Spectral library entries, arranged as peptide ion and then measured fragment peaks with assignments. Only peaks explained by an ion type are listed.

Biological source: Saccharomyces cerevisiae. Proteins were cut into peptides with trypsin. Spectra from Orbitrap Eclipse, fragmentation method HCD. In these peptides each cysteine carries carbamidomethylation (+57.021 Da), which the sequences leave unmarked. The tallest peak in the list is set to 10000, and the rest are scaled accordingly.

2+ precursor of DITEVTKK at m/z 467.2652
201.123 10000 "a2"
229.117 1329 "b2"
275.207 511 "y2"
330.165 594 "b3"
353.211 944 "y6²⁺"
376.255 1124 "y3"
409.751 363 "y7²⁺"
431.211 511 "int(TEVT)"
458.259 313 "precursor-H2O²⁺"
458.759 335 "precursor-H2O²⁺ isotope"
475.323 1326 "y4"
604.366 1423 "y5"
687.401 344 "y6-H2O"
705.412 8052 "y6"
How sure: confident, 99%

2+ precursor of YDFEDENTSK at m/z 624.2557
216.097 429 "int(NT)"
234.143 657 "y2"
245.078 455 "int(ED)"
249.123 872 "int(FE-CO)"
251.102 4683 "a2"
277.118 1003 "int(FE)"
279.097 5679 "b2"
335.191 1129 "y3"
449.234 1543 "y4"
485.212 923 "y8²⁺"
560.261 604 "y5-H2O"
578.276 1793 "y5"
676.278 532 "y6-NH3"
693.303 5830 "y6"
804.339 1187 "y7-H2O"
822.345 5566 "y7"
952.387 565 "y8-NH3"
969.414 10000 "y8"
1067.421 829 "y9-NH3"
1084.438 5864 "y9"
How sure: confident, 99%

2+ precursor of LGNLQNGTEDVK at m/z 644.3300
171.112 1714 "b2"
246.180 3511 "y2"
285.155 10000 "b3"
361.208 1471 "y3"
370.244 3511 "a4"
398.239 1142 "b4"
509.273 1148 "b5-NH3"
591.302 1350 "y5"
623.314 850 "b6-NH3"
648.319 4438 "y6"
762.361 9189 "y7"
872.406 1348 "y8-H2O"
873.393 4927 "y8-NH3"
890.417 6460 "y8"
1003.501 3250 "y9"
1117.547 1382 "y10"
1174.571 2676 "y11"
How sure: confident, 99%

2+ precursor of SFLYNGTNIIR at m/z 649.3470
175.118 1869 "y1"
207.112 6208 "a2"
235.107 5914 "b2"
288.202 725 "y2"
348.191 2272 "b3"
515.325 552 "y4"
616.379 698 "y5"
673.398 3238 "y6"
770.416 794 "y7-NH3"
787.440 10000 "y7"
932.498 372 "y8-H2O"
933.484 1056 "y8-NH3"
950.503 8979 "y8"
1063.585 3772 "y9"
How sure: confident, 99%